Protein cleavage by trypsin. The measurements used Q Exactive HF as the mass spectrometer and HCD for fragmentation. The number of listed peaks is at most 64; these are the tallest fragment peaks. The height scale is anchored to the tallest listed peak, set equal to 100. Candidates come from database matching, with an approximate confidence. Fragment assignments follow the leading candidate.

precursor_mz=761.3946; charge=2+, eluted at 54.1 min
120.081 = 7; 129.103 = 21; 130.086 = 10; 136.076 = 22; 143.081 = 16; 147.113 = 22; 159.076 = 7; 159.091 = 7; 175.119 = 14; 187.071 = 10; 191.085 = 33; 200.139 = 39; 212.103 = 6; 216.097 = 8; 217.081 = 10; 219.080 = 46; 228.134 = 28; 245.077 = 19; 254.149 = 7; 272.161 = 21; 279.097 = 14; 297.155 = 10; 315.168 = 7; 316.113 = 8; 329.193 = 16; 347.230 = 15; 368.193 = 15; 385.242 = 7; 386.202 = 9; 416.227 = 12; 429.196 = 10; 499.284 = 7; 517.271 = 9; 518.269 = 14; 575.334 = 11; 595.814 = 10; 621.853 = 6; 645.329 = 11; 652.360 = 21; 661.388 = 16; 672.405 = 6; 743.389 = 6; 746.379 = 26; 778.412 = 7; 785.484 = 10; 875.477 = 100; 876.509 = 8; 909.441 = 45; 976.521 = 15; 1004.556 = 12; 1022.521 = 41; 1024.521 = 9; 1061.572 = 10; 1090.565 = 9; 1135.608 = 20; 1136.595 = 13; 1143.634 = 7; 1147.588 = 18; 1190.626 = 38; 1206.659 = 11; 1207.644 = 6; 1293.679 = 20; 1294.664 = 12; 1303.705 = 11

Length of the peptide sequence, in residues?
The peptide has 14 residues.

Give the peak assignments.
129.103: y1-H2O, 130.086: y1-NH3, 147.113: y1, 191.085: a2, 219.080: b2, 297.155: int. SQV-H2O, 315.168: int. SQV, 316.113: int. EGE, 347.230: y3, 429.196: int. LEGE, 595.814: y11++, 652.360: y12++, 661.388: y6, 1004.556: y9, 1061.572: y10, 1190.626: y11, 1303.705: y12

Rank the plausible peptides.
SMLEGELTSQVSLK - 99%
Likely also present: DEMGNTPFLNAASR (2+, m/z 761.85): 175.119: y1, 245.077: b2, 518.269: y5, 875.477: y8, 976.521: y9, 1090.565: y10, 1147.588: y11